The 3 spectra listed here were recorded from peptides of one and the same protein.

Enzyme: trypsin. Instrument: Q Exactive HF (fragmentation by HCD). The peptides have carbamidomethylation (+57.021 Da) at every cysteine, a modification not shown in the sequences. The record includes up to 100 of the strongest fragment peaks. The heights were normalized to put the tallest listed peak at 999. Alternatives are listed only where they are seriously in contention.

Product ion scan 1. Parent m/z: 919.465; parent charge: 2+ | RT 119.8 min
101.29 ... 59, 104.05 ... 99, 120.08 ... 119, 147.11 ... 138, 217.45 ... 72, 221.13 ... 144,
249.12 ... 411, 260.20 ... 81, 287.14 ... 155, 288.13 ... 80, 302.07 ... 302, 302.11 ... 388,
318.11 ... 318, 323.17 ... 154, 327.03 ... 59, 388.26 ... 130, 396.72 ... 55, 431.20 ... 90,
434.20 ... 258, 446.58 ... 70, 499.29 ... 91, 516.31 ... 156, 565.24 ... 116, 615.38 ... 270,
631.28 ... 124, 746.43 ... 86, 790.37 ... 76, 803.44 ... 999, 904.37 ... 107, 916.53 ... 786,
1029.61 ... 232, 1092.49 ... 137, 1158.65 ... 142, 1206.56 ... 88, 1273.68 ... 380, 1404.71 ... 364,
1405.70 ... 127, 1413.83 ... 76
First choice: FTGQMDEIIGMVQQLK [secure]
Fragment assignments: Imm-M at 104.05, Imm-F at 120.08, y1 at 147.11, a2 at 221.13, b2 at 249.12, y2 at 260.20, TGQ internal at 287.14, b3-H2O at 288.13, y3 at 388.26, b4 at 434.20, y4-NH3 at 499.29, y4 at 516.31, b5 at 565.24, y5 at 615.38, y6 at 746.43, y7 at 803.44, b8-H2O at 904.37, y8 at 916.53, y9 at 1029.61, b10 at 1092.49, y10 at 1158.65, y11 at 1273.68, y12 at 1404.71

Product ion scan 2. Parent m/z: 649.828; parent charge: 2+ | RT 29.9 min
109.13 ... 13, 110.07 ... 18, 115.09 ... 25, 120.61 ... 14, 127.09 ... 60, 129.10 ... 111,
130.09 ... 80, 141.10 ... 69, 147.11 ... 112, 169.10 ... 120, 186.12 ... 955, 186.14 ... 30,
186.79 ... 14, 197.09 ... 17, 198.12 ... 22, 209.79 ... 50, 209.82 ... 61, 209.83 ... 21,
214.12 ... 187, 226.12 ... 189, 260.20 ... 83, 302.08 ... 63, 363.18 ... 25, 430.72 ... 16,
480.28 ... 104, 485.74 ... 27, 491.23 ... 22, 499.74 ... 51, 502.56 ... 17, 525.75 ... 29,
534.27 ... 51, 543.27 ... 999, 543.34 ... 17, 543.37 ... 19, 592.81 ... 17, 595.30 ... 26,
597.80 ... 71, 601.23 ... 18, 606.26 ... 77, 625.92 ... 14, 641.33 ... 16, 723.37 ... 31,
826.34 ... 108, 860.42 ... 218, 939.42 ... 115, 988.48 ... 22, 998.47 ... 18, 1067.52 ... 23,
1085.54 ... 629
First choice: NVPQHQDGYIK [secure]
Fragment assignments: Imm-H at 110.07, y1-H2O at 129.10, y1-NH3 at 130.09, y1 at 147.11, a2 at 186.12, b2-NH3 at 197.09, PQ-CO internal at 198.12, b2 at 214.12, PQ internal at 226.12, y2 at 260.20, y7++ at 430.72, y4 at 480.28, y8-H2O++ at 485.74, y9-H2O++ at 534.27, y9++ at 543.27, y10++ at 592.81, y5 at 595.30, PQHQD internal at 606.26, y6 at 723.37, y7 at 860.42, y8 at 988.48, y9-H2O at 1067.52, y9 at 1085.54

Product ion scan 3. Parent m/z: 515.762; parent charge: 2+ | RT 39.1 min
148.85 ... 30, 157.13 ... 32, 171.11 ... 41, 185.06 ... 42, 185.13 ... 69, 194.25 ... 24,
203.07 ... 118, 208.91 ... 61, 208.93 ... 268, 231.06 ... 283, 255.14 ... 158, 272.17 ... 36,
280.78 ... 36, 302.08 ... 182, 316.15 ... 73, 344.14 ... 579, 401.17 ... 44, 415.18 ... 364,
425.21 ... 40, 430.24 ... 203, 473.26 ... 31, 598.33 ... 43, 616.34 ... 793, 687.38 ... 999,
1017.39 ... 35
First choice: DDIAVSGTPR [secure]
Fragment assignments: IA-CO internal at 157.13, AV internal at 171.11, IA internal at 185.13, a2 at 203.07, b2 at 231.06, y2-NH3 at 255.14, y2 at 272.17, a3 at 316.15, b3 at 344.14, b4 at 415.18, y4 at 430.24, y6-H2O at 598.33, y6 at 616.34, y7 at 687.38

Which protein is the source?
Aspartyl/glutamyl-tRNA(Asn/Gln) amidotransferase subunit C (gatC, A0A3S6QMF6, Liquorilactobacillus hordei).

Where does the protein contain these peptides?
FTGQMDEIIGMVQQLK (27-42), DDIAVSGTPR (64-73), NVPQHQDGYIK (79-89).

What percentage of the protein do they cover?
They cover 37% of the protein, 37 of its 100 residues.